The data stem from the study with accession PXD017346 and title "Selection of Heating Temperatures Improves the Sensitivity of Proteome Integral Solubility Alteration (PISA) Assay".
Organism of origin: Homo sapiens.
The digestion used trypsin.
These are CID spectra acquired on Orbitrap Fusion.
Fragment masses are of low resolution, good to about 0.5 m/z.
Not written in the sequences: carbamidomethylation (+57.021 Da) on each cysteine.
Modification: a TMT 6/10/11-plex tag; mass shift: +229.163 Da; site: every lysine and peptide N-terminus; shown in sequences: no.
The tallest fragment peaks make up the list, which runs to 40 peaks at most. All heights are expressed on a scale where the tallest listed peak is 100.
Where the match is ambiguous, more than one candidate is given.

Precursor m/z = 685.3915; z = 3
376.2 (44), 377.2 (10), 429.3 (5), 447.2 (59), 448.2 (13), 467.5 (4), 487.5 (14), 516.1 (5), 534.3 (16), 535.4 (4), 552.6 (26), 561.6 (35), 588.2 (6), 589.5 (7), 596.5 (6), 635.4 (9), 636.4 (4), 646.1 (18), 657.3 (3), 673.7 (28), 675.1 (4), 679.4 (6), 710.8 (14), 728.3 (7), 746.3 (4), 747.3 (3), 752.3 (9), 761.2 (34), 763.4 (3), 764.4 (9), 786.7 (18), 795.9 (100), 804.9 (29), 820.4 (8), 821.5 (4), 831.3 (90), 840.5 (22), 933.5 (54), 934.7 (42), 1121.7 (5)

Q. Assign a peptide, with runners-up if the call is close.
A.
#1 FADSLGIPFLETSAK [secure]

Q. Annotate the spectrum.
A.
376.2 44 y1+
377.2 10 ?
429.3 5 y2-H2O+
447.2 59 y2+
448.2 13 ?
467.5 4 b7++
487.5 14 ?
516.1 5 ?
534.3 16 y3+
535.4 4 ?
552.6 26 ?
561.6 35 y8++
588.2 6 ?
589.5 7 b9++
596.5 6 ?
635.4 9 y4+
636.4 4 y4+ isotope
646.1 18 b10++ or y10++
657.3 3 ?
673.7 28 ?
675.1 4 ?
679.4 6 precursor-H2O+++
710.8 14 b11++
728.3 7 ?
746.3 4 ?
747.3 3 ?
752.3 9 ?
761.2 34 b12++
763.4 3 b5+
764.4 9 y5+
786.7 18 ?
795.9 100 ?
804.9 29 b13++
820.4 8 b6+
821.5 4 b6+ isotope
831.3 90 ?
840.5 22 ?
933.5 54 b7+
934.7 42 ?
1121.7 5 y8+

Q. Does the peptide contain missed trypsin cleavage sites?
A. No missed cleavages.

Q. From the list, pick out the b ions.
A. b5, b6, b7, b9, b11, b12 and b13.